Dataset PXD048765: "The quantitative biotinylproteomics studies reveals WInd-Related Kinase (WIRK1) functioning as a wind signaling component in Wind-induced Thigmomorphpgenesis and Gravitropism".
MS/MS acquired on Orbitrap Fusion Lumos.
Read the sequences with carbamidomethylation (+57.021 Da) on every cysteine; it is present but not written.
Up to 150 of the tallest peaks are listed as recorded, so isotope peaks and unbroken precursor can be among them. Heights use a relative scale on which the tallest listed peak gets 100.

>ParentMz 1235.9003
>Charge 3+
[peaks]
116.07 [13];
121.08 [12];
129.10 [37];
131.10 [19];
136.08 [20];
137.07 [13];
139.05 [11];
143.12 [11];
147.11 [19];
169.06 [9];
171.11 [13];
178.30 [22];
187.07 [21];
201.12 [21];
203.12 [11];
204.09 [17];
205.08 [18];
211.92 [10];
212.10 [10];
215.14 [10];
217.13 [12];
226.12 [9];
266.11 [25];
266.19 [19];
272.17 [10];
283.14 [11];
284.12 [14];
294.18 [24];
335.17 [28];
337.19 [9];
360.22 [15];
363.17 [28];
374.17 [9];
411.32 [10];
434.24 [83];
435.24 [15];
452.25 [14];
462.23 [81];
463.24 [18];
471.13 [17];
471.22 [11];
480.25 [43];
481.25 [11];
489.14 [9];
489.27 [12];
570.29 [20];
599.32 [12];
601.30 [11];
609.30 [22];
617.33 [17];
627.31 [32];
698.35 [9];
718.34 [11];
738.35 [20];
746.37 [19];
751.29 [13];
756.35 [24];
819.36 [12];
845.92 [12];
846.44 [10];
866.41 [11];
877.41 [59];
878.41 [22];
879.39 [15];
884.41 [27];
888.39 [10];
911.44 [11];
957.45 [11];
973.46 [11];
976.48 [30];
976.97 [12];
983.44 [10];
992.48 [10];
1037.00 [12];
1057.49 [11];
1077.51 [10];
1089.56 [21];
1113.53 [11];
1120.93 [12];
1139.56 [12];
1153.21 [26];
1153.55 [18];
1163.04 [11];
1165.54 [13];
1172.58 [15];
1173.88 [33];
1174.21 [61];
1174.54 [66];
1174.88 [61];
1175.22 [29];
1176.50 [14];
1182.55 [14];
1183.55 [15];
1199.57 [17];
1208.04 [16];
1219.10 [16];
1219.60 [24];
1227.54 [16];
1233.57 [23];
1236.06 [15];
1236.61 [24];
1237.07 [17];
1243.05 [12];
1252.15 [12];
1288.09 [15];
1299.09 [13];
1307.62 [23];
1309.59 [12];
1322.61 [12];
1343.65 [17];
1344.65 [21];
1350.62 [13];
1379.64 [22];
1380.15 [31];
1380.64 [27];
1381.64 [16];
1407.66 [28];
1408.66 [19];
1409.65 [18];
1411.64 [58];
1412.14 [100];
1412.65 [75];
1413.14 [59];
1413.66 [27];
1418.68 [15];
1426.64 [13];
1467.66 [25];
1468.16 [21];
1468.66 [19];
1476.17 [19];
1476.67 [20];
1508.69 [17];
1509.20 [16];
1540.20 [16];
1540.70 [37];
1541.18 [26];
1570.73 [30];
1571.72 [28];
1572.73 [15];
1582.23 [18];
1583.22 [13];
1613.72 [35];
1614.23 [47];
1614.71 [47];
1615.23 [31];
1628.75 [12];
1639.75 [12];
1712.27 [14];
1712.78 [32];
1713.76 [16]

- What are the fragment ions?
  {"147.11": "y1", "360.22": "y3", "489.27": "y4", "617.33": "y5", "746.37": "y6", "877.41": "y7", "976.48": "y8", "1089.56": "y9", "1407.66": "y12", "1570.73": "y13", "1182.55": "y19²⁺", "1411.64": "y23²⁺", "1540.20": "y25²⁺", "1613.72": "y26²⁺", "1173.88": "y29³⁺", "187.07": "b2", "284.12": "b3", "480.25": "b5", "627.31": "b6", "756.35": "b7", "884.41": "b8", "129.10": "y1-H2O", "599.32": "y5-H2O", "1172.58": "y10-CH4SO", "1343.65": "y12-CH4SO", "1379.64": "y23-CH4SO²⁺", "169.06": "b2-H2O", "266.11": "b3-H2O", "363.17": "b4-H2O", "462.23": "b5-H2O", "609.30": "b6-H2O", "738.35": "b7-H2O", "866.41": "b8-H2O", "452.25": "a5", "294.18": "int PPV", "374.17": "int LME", "471.22": "int QENV", "570.29": "int PPVFE", "601.30": "int PVFEQ", "698.35": "int PPVFEQ", "751.29": "int PEMTYE", "136.08": "immonium Y", "463.24": "b5-H2O+i", "481.25": "b5+i", "878.41": "y7+i", "1174.21": "y29³⁺+i", "1174.54": "y29³⁺+2i", "1174.88": "y29³⁺+3i", "1344.65": "y12-CH4SO+i", "1380.15": "y23-CH4SO²⁺+i", "1380.64": "y23-CH4SO²⁺+2i", "1408.66": "y12+i", "1409.65": "y12+2i", "1412.14": "y23²⁺+i", "1412.65": "y23²⁺+2i", "1413.14": "y23²⁺+3i", "1540.70": "y25²⁺+i", "1541.18": "y25²⁺+2i", "1571.72": "y13+i", "1572.73": "y13+2i", "1614.23": "y26²⁺+i", "1614.71": "y26²⁺+2i", "1615.23": "y26²⁺+3i"}

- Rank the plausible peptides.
  EGPPVFEQPEMTYEKLMEYGNM[+15.9949]LVMEQENVK, probability 0.99